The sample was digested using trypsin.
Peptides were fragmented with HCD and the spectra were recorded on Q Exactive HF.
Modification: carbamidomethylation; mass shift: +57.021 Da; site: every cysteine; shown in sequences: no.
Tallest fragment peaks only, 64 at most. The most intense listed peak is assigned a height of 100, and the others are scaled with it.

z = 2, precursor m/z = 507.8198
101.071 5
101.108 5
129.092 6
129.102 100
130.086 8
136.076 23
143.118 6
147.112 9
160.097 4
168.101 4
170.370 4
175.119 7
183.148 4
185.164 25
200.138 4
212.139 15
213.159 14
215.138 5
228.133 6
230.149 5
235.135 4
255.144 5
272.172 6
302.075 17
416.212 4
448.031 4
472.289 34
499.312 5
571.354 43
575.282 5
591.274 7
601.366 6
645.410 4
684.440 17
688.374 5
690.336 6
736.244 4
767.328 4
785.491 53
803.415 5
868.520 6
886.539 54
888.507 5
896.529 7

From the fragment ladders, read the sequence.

From precursor m/z 507.8198 and charge 2+, the neutral mass comes to 1013.625 Da.

y ions in order from the C-terminus, measured from water plus a proton (19.018):
y1 175.119: +156.101 = R
y2 272.172: +97.053 = P
y4 472.289: +200.117 = a gap that may be L/I + S, or T + V (this step gives no order)
y5 571.354: +99.065 = V
y6 684.440: +113.086 = L/I
y7 785.491: +101.051 = T
y8 886.539: +101.048 = T
Remaining mass between the last y ion and MH+: 128.09 = K

From these steps alone: KTTLV<gap 200.117>PR. L is written for L/I.

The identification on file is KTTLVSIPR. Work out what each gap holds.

200.117 = SI (calculated 200.116)
Its calculated mass is 1013.623 Da, and the precursor gives 1013.625.

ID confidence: confident, 99%
Peak assignments: y1 = 175.119 | y2 = 272.172 | y4 = 472.289 | y5 = 571.354 | y6 = 684.440 | y7 = 785.491 | y8 = 886.539 | b2 = 230.149 | y2-NH3 = 255.144 | y4-NH3^2 = 228.133 | y8-H2O = 868.520 | b2-H2O = 212.139 | a1 = 101.108 | precursor-NH3^2 = 499.312 | internal LV-CO = 185.164 | internal LV = 213.159 | internal TL = 215.138